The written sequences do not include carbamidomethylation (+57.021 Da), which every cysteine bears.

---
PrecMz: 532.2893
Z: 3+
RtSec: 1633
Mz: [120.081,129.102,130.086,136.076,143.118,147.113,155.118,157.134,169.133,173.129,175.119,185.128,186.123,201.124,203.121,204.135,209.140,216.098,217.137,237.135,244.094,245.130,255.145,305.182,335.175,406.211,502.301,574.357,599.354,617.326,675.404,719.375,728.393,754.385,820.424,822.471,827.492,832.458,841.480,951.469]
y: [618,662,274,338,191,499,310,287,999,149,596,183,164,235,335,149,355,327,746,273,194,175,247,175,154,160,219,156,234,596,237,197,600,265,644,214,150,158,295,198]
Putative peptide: RISLEELHDEVVR, high, 99%
Mods: none
Monoisotopic mass: 1593.8475 Da
Share of listed intensity explained: 22%
Cleavages seen: 6 of 12
Order not shown by the fragments: R1-E5, E10-V12
Peak identities: {"175.119": "y1", "502.301": "y4", "599.354": "b5", "617.326": "y5", "728.393": "b6", "754.385": "y6", "841.480": "b7"}
Likely interfering peptide: NEFTGVLTGK (2+), giving y1 147.113, y2 204.135, b2 244.094, y3 305.182, y6 574.357, y7 675.404, y8 822.471

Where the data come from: Enzyme: trypsin. The spectra come from Q Exactive HF, and fragmentation was by HCD.